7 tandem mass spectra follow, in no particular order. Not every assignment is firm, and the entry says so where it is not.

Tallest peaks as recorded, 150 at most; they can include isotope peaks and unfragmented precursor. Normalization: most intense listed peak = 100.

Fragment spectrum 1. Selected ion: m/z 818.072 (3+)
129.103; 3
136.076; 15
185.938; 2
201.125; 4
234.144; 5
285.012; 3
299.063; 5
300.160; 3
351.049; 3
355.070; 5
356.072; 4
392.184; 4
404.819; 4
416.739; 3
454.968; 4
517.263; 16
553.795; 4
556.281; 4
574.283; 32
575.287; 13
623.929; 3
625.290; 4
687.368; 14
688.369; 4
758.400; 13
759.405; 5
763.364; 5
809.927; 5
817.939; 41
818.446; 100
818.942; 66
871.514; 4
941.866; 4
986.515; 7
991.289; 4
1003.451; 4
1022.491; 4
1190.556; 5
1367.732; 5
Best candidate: YLDSLGNPSANGLYDLALGPADSK with an M+1 precursor
How sure: 65%
Could also be: YLDSLGNPSAN(deam)GLYDLALGPADSK 20%
A deamidated peptide is hard to tell from a heavier isotope of the unmodified one.
Explained peaks under the best match:
- 129.103: y1-H2O+
- 136.076: immonium Y
- 201.125: internal SL
- 234.144: y2+
- 392.184: b3+
- 517.263: y5+
- 574.283: y6+
- 575.287: y6+ isotope
- 687.368: y7+
- 688.369: y7+ isotope
- 758.400: y8+
- 759.405: y8+ isotope
- 763.364: b7+
- 986.515: y10+

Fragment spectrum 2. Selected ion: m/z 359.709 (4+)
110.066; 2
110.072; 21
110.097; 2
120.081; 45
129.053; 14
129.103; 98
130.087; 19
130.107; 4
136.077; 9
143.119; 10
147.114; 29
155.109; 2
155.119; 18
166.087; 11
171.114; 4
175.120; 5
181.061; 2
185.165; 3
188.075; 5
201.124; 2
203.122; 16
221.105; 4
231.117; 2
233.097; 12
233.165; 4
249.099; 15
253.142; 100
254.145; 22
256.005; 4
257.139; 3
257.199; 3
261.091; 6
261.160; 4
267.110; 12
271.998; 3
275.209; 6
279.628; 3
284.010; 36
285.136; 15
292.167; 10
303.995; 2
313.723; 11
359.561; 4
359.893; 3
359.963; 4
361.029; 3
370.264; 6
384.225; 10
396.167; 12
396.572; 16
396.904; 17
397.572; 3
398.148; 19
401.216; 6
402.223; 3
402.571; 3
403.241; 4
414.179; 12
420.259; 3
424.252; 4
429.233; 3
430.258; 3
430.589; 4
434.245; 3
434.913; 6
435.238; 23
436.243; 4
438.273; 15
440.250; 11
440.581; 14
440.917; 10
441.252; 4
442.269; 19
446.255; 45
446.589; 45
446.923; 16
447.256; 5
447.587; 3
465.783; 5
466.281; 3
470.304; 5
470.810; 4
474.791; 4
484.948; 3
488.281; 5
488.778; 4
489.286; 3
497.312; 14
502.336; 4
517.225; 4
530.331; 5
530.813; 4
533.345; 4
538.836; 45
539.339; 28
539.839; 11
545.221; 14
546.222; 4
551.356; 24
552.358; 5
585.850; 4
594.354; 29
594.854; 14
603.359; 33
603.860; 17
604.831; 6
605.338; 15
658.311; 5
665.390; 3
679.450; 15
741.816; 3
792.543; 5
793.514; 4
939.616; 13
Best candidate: VMEHFIKLYKK
How sure: 99%
Explained peaks:
- 110.072: immonium H
- 120.081: immonium F
- 129.103: y1-H2O+
- 130.087: y1-NH3+
- 130.107: y1-H2O+ isotope
- 136.077: immonium Y
- 147.114: y1+
- 203.122: a2+
- 231.117: b2+
- 257.199: y2-H2O+
- 275.209: y2+
- 396.167: internal EHF-H2O
- 398.148: internal MEH
- 402.571: y9+++
- 414.179: internal EHF
- 420.259: y3-H2O+
- 438.273: y3+
- 446.255: y10+++
- 446.589: y10+++ isotope
- 446.923: y10+++ 2nd isotope
- 447.256: y10+++ 3rd isotope
- 470.304: y7++
- 533.345: y4-H2O+
- 538.836: y8++
- 539.339: y8++ isotope
- 539.839: y8++ 2nd isotope
- 545.221: internal MEHF
- 546.222: internal MEHF isotope
- 551.356: y4+
- 552.358: y4+ isotope
- 594.354: y9-H2O++
- 594.854: y9-H2O++ isotope
- 603.359: y9++
- 603.860: y9++ isotope
- 679.450: y5+
- 792.543: y6+
- 939.616: y7+

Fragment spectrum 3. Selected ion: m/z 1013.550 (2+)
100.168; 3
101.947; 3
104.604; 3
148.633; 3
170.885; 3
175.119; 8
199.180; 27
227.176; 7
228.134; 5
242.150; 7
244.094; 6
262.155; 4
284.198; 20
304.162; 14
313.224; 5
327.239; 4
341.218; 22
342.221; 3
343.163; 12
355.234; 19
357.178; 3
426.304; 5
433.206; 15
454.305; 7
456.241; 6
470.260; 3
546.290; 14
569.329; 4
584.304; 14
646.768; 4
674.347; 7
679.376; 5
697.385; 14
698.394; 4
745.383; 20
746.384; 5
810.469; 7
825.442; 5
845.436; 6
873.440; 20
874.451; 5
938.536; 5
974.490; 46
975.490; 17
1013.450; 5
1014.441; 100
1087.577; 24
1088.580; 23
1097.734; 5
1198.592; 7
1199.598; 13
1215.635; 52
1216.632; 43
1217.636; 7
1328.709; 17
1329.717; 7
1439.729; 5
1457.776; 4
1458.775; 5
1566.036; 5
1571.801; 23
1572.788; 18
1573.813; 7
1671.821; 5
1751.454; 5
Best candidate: IIGAVDQIQLTQAQLEER with an M+1 precursor
How sure: 90%
Explained peaks:
- 175.119: y1+
- 199.180: a2+
- 227.176: b2+
- 228.134: internal GAV
- 242.150: internal QI
- 244.094: internal DQ
- 284.198: b3+
- 304.162: y2+
- 327.239: a4+
- 341.218: internal IGAV
- 342.221: internal IGAV isotope
- 343.163: internal VDQ
- 355.234: b4+
- 357.178: internal DQI
- 433.206: y3+
- 454.305: b5+
- 546.290: y4+
- 569.329: b6+
- 674.347: y5+
- 679.376: b7-H2O+
- 697.385: b7+
- 698.394: b7+ isotope
- 745.383: y6+
- 746.384: y6+ isotope
- 810.469: b8+
- 873.440: y7+
- 938.536: b9+
- 974.490: y8+
- 975.490: y8+ isotope
- 1087.577: y9+
- 1088.580: y9+ isotope
- 1198.592: y10-NH3+
- 1199.598: y10-NH3+ isotope
- 1215.635: y10+
- 1216.632: y10+ isotope
- 1217.636: y10+ 2nd isotope
- 1328.709: y11+
- 1329.717: y11+ isotope
- 1571.801: y13+

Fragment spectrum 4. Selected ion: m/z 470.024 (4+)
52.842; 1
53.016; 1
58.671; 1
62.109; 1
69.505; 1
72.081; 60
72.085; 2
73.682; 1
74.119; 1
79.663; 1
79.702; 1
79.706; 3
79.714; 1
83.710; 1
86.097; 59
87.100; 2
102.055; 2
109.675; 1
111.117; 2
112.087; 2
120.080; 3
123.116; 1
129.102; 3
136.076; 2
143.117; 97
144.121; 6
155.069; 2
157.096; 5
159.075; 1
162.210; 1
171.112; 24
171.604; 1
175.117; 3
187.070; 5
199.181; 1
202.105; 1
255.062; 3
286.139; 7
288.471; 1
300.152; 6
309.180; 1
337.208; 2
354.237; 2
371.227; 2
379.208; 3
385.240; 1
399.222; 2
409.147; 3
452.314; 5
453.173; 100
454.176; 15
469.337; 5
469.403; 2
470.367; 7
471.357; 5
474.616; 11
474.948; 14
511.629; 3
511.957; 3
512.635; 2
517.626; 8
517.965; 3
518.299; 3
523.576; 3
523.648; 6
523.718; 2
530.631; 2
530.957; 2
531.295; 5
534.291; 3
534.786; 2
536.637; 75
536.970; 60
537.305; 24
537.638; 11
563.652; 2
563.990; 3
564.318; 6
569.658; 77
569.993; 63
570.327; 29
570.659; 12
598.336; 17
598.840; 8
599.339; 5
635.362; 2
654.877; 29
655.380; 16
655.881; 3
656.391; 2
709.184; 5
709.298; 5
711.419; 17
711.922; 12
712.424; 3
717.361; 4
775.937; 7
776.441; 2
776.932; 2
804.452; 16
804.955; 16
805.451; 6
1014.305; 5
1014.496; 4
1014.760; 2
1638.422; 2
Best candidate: GLVGEIIKRFEQKGFR
How sure: 99%
Explained peaks:
- 72.081: immonium V
- 86.097: immonium L/I
- 87.100: immonium L/I isotope
- 102.055: immonium E
- 112.087: immonium R-NH3
- 120.080: immonium F
- 129.102: internal VG-CO
- 143.117: a2+
- 144.121: a2+ isotope
- 157.096: internal VG
- 159.075: internal GE-CO
- 171.112: b2+
- 175.117: y1+
- 187.070: internal GE
- 286.139: internal VGE
- 300.152: internal GEI
- 379.208: y3+
- 399.222: y9+++
- 474.616: y11+++
- 474.948: y11+++ isotope
- 517.626: y12+++
- 517.965: y12+++ isotope
- 518.299: y12+++ 2nd isotope
- 534.291: y8++
- 536.637: y13+++
- 536.970: y13+++ isotope
- 537.305: y13+++ 2nd isotope
- 537.638: y13+++ 3rd isotope
- 569.658: y14+++
- 569.993: y14+++ isotope
- 570.327: y14+++ 2nd isotope
- 570.659: y14+++ 3rd isotope
- 598.336: y9++
- 598.840: y9++ isotope
- 599.339: y9++ 2nd isotope
- 635.362: y5+
- 654.877: y10++
- 655.380: y10++ isotope
- 655.881: y10++ 2nd isotope
- 711.419: y11++
- 711.922: y11++ isotope
- 712.424: y11++ 2nd isotope
- 775.937: y12++
- 776.441: y12++ isotope
- 804.452: y13++
- 804.955: y13++ isotope
- 805.451: y13++ 2nd isotope

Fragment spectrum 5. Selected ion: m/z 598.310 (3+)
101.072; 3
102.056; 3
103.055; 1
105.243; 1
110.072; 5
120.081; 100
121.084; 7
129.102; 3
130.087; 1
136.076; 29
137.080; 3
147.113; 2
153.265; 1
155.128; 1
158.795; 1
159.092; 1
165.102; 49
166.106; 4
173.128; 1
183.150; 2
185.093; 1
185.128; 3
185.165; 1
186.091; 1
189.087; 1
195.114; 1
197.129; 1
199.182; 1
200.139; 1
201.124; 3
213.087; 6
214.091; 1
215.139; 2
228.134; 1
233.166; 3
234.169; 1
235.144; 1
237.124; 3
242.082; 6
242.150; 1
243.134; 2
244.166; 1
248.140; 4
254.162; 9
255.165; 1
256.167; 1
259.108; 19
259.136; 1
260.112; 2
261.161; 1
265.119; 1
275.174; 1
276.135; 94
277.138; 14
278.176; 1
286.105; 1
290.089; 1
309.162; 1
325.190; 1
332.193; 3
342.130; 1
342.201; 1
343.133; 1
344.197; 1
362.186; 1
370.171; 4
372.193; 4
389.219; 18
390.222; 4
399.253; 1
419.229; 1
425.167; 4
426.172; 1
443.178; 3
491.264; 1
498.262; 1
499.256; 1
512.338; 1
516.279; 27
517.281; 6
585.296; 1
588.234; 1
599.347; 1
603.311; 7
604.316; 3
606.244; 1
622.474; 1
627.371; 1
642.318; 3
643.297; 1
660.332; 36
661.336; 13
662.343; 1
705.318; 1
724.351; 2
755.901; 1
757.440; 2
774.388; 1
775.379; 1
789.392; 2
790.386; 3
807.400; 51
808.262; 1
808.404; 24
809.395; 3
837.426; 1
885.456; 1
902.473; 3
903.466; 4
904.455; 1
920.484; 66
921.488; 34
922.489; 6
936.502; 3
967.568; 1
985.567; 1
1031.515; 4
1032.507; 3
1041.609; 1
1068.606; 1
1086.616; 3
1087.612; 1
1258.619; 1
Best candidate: (ac)-DKSPKFQLFGSPSGQK
How sure: 85%
Explained peaks:
- 101.072: immonium Q
- 120.081: immonium F
- 121.084: immonium F isotope
- 129.102: y1-H2O+
- 130.087: y1-NH3+
- 147.113: y1+
- 185.093: internal SP
- 233.166: internal LF-CO
- 234.169: internal LF-CO isotope
- 242.150: internal QL
- 248.140: internal FQ-CO
- 261.161: internal LF
- 275.174: y2+
- 276.135: internal FQ
- 277.138: internal FQ isotope
- 332.193: y3+
- 370.171: internal PSGQ
- 389.219: internal FQL
- 390.222: internal FQL isotope
- 419.229: y4+
- 499.256: y5-NH3+
- 516.279: y5+
- 517.281: y5+ isotope
- 585.296: y6-H2O+
- 603.311: y6+
- 604.316: y6+ isotope
- 642.318: y7-H2O+
- 660.332: y7+
- 661.336: y7+ isotope
- 662.343: y7+ 2nd isotope
- 789.392: y8-H2O+
- 807.400: y8+
- 808.404: y8+ isotope
- 902.473: y9-H2O+
- 903.466: y9-NH3+
- 920.484: y9+
- 921.488: y9+ isotope
- 922.489: y9+ 2nd isotope
- 1031.515: y10-NH3+

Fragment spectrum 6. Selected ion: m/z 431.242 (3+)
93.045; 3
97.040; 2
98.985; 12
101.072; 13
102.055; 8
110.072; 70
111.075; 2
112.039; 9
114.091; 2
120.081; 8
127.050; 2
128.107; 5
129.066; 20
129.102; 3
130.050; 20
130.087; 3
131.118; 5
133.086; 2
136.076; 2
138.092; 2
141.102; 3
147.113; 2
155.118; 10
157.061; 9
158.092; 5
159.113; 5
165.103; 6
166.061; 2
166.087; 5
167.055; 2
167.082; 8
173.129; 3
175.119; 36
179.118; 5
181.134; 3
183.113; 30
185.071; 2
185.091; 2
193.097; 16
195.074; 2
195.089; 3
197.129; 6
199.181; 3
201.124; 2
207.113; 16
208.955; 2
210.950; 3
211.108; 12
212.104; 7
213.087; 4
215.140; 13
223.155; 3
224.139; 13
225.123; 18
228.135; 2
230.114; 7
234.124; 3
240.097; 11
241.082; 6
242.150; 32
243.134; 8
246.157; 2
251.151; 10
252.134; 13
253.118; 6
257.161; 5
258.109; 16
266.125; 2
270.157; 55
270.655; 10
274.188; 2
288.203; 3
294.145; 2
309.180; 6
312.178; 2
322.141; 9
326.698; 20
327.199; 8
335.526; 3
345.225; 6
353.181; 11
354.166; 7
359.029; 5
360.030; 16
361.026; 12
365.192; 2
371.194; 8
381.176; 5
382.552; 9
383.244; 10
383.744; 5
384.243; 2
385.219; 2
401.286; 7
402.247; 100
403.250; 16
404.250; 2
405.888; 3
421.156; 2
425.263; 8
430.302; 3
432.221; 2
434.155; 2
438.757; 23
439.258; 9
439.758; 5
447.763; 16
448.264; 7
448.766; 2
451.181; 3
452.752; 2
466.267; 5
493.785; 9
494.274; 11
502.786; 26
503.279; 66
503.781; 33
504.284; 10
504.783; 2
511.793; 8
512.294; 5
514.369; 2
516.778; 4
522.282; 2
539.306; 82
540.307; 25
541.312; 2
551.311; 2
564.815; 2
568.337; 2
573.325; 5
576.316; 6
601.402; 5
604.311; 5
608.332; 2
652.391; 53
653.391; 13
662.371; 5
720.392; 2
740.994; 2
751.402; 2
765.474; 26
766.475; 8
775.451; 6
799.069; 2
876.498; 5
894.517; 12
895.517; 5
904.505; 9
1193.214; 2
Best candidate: (ac)-NLQEILHGAVR
How sure: 99%
Explained peaks:
- 101.072: immonium Q
- 102.055: immonium E
- 110.072: immonium H
- 111.075: immonium H isotope
- 129.066: a1+
- 157.061: b1+
- 158.092: y1-NH3+
- 175.119: y1+
- 195.089: internal HG
- 215.140: internal EI-CO
- 223.155: internal LH-CO
- 225.123: internal EI-H2O
- 228.135: internal GAV
- 230.114: internal QE-CO
- 240.097: internal QE-H2O
- 242.150: a2+
- 243.134: internal EI
- 251.151: internal LH
- 252.134: b2-H2O+
- 253.118: b2-NH3+
- 257.161: y2-NH3+
- 258.109: internal QE
- 266.125: internal HGA
- 270.157: y5++
- 274.188: y2+
- 326.698: y6++
- 327.199: y6++ isotope
- 345.225: y3+
- 353.181: internal LQE-H2O
- 365.192: internal HGAV
- 371.194: internal LQE
- 381.176: b3-NH3+
- 383.244: y7++
- 383.744: y7++ isotope
- 384.243: y7++ 2nd isotope
- 385.219: y4-NH3+
- 402.247: y4+
- 403.250: y4+ isotope
- 404.250: y4+ 2nd isotope
- 438.757: y8-H2O++
- 439.258: y8-H2O++ isotope
- 439.758: y8-H2O++ 2nd isotope
- 447.763: y8++
- 448.264: y8++ isotope
- 448.766: y8++ 2nd isotope
- 502.786: y9-H2O++
- 503.279: y9-NH3++
- 503.781: y9-NH3++ isotope
- 504.284: y9-NH3++ 2nd isotope
- 504.783: y9-NH3++ 3rd isotope
- 511.793: y9++
- 512.294: y9++ isotope
- 522.282: y5-NH3+
- 539.306: y5+
- 540.307: y5+ isotope
- 541.312: y5+ 2nd isotope
- 568.337: y10++
- 652.391: y6+
- 653.391: y6+ isotope
- 765.474: y7+
- 766.475: y7+ isotope
- 876.498: y8-H2O+
- 894.517: y8+
- 895.517: y8+ isotope

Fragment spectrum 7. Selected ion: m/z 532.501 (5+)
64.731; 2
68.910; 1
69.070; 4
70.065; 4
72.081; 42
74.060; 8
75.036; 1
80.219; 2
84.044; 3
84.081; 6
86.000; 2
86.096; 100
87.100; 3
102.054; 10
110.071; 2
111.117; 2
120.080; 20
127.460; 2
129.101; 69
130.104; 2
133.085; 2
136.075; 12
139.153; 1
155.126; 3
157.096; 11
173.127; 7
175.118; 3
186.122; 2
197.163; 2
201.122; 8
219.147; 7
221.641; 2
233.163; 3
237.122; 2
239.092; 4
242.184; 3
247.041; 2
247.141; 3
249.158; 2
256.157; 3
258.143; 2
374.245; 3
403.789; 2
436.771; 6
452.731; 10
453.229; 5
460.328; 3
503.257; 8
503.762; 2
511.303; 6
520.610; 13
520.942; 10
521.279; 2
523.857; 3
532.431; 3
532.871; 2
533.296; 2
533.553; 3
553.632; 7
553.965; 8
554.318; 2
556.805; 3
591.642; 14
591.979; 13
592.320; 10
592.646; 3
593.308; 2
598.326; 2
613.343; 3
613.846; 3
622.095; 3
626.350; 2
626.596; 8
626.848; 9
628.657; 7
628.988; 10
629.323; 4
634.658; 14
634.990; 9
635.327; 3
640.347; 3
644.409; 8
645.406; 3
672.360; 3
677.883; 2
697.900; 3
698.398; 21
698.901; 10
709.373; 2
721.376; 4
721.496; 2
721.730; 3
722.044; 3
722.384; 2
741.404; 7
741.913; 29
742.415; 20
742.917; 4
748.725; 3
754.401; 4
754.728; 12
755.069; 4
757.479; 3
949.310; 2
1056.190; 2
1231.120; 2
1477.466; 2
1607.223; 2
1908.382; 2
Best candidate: GVLKVFLENVIRDAVTYTEHAKR
How sure: 99%
Explained peaks:
- 72.081: immonium V
- 74.060: immonium T
- 84.044: immonium E-H2O
- 84.081: immonium K-NH3
- 86.096: immonium L/I
- 87.100: immonium L/I isotope
- 102.054: immonium E
- 110.071: immonium H
- 120.080: immonium F
- 129.101: a2+
- 130.104: a2+ isotope
- 136.075: immonium Y
- 157.096: b2+
- 173.127: internal VT-CO
- 175.118: y1+
- 201.122: internal VT
- 219.147: internal VF-CO
- 242.184: a3+
- 247.141: internal VF
- 256.157: y4++
- 374.245: y3+
- 452.731: y7++
- 453.229: y7++ isotope
- 503.257: y8++
- 503.762: y8++ isotope
- 511.303: y4+
- 520.610: y13+++
- 520.942: y13+++ isotope
- 521.279: y13+++ 2nd isotope
- 553.632: y14+++
- 553.965: y14+++ isotope
- 591.642: y15+++
- 591.979: y15+++ isotope
- 634.658: y16+++
- 634.990: y16+++ isotope
- 635.327: y16+++ 2nd isotope
- 640.347: y5+
- 644.409: b6+
- 645.406: b6+ isotope
- 672.360: y17+++
- 721.376: y18+++
- 741.404: y6+
- 754.401: y19+++

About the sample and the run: The biological material was derived from Homo sapiens. The digestion used trypsin. Fragmented by HCD.